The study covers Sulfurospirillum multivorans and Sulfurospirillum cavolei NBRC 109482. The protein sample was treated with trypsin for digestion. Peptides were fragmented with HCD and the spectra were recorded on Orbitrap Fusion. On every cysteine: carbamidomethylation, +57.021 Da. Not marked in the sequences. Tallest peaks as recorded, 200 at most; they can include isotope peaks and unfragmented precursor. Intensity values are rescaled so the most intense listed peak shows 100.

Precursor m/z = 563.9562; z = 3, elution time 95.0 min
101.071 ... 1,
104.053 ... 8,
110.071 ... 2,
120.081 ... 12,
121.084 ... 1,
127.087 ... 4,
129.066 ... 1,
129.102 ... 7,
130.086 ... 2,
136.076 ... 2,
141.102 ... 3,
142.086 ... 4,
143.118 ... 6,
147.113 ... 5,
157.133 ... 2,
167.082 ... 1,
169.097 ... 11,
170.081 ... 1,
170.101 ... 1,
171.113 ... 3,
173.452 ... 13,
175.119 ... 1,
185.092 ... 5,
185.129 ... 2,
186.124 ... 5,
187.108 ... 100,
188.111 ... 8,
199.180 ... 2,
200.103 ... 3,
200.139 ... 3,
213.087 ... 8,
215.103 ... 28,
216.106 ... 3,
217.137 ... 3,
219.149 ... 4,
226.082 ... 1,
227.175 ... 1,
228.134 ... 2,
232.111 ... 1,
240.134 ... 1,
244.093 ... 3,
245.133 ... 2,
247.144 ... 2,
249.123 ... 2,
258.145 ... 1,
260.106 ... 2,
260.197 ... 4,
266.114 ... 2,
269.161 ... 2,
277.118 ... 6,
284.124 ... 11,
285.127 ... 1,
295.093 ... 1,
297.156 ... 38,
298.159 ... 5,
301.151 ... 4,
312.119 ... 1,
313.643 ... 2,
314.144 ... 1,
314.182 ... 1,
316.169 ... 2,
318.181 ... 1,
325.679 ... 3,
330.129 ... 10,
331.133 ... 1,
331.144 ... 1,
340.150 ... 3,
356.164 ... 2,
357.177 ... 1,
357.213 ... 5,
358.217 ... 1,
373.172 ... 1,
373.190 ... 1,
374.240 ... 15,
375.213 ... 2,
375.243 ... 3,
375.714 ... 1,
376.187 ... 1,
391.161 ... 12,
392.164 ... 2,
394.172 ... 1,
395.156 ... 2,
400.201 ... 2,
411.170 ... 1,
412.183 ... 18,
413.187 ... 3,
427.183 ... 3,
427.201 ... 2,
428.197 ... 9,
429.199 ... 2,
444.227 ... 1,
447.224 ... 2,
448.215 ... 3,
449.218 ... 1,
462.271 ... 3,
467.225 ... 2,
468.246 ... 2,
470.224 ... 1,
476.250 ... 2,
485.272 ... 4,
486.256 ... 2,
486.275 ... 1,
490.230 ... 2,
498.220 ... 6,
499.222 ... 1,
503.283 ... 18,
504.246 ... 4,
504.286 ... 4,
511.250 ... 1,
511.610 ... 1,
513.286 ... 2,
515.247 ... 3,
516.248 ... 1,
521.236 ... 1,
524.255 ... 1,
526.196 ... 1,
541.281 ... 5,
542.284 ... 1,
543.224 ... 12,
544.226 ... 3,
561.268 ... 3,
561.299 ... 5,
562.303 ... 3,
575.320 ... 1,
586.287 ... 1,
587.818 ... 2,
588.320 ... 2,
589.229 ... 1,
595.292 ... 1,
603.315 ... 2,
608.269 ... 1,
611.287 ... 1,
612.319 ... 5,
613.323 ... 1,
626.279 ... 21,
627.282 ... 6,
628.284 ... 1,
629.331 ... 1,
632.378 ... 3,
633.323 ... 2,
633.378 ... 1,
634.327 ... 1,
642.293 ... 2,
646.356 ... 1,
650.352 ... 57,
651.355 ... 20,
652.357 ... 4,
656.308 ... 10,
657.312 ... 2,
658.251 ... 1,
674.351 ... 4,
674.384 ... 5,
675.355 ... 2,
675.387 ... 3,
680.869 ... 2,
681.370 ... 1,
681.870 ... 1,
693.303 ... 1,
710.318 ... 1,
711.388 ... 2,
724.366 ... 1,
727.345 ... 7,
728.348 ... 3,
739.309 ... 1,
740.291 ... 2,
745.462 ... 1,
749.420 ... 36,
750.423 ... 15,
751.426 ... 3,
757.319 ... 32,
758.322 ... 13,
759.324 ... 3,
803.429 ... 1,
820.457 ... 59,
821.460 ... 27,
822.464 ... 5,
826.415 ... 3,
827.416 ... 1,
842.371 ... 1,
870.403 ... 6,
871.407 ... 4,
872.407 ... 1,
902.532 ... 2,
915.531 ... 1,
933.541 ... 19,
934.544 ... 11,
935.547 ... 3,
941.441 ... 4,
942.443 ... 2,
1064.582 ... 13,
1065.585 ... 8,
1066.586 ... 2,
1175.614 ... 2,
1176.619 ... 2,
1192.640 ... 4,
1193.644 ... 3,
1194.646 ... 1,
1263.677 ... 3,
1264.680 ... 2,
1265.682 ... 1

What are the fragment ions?
147.113 y1, 260.197 y2, 374.240 y3, 503.283 y4, 650.352 y5, 325.679 y5²⁺, 749.420 y6, 375.213 y6²⁺, 820.457 y7, 933.541 y8, 1064.582 y9, 1192.640 y10, 1263.677 y11, 680.869 y12²⁺, 215.103 b2, 330.129 b3, 427.183 b4, 498.220 b5, 626.279 b6, 757.319 b7, 870.403 b8, 941.441 b9, 129.102 y1-H2O, 130.086 y1-NH3, 357.213 y3-NH3, 485.272 y4-H2O, 486.256 y4-NH3, 633.323 y5-NH3, 803.429 y7-NH3, 915.531 y8-H2O, 1175.614 y10-NH3, 587.818 y10-H2O²⁺, 312.119 b3-H2O, 608.269 b6-H2O, 739.309 b7-H2O, 740.291 b7-NH3, 187.108 a2, 470.224 a5, 141.102 internal PA-CO, 143.118 internal AV-CO, 157.133 internal LA-CO, 169.097 internal PA, 171.113 internal AV, 185.092 internal DP-CO, 185.129 internal LA, 200.103 internal AQ, 200.139 internal NL-CO, 213.087 internal DP, 217.137 internal ML-CO, 219.149 internal VF-CO, 226.082 internal EN-H2O, 228.134 internal NL, 232.111 internal QM-CO, 244.093 internal EN, 245.133 internal ML, 247.144 internal VF, 249.123 internal FE-CO, 260.106 internal QM, 277.118 internal FE, 284.124 internal DPA, 297.156 internal PAQ, 316.169 internal MLA, 318.181 internal AVF, 331.144 internal AQM, 357.177 internal ENL, 373.190 internal QML, 376.187 internal VFE, 391.161 internal FEN, 412.183 internal DPAQ, 428.197 internal PAQM, 444.227 internal AQML, 447.224 internal AVFE, 490.230 internal VFEN, 504.246 internal FENL, 541.281 internal PAQML, 612.319 internal PAQMLA, 101.071 immonium Q, 104.053 immonium M, 120.081 immonium F, 121.084 immonium F isotope, 170.101 internal PA isotope, 188.111 a2 isotope, 216.106 b2 isotope, 285.127 internal DPA isotope, 298.159 internal PAQ isotope, 331.133 b3 isotope, 358.217 y3-NH3 isotope, 375.243 y3 isotope, 375.714 y6²⁺ isotope, 392.164 internal FEN isotope, 413.187 internal DPAQ isotope, 429.199 internal PAQM isotope, 486.275 y4-H2O isotope, 499.222 b5 isotope, 504.286 y4 isotope, 542.284 internal PAQML isotope, 588.320 y10-H2O²⁺ isotope, 613.323 internal PAQMLA isotope, 627.282 b6 isotope, 628.284 b6 2nd isotope, 634.327 y5-NH3 isotope, 651.355 y5 isotope, 652.357 y5 2nd isotope, 681.370 y12²⁺ isotope, 681.870 y12²⁺ 2nd isotope, 750.423 y6 isotope, 751.426 y6 2nd isotope, 758.322 b7 isotope, 759.324 b7 2nd isotope, 821.460 y7 isotope, 822.464 y7 2nd isotope, 871.407 b8 isotope, 872.407 b8 2nd isotope, 934.544 y8 isotope, 935.547 y8 2nd isotope, 942.443 b9 isotope, 1065.585 y9 isotope, 1066.586 y9 2nd isotope, 1176.619 y10-NH3 isotope, 1193.644 y10 isotope, 1194.646 y10 2nd isotope, 1264.680 y11 isotope, 1265.682 y11 2nd isotope

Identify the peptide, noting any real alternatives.
DVDPAQMLAVFENLK - very strong
Apparently also in the isolation window: KEDIHIDLKENQLIISGER (4+, m/z 563.31): 175.119 y1, 258.145 b2, 373.172 b3, 448.215 y4, 561.299 y5, 674.384 y6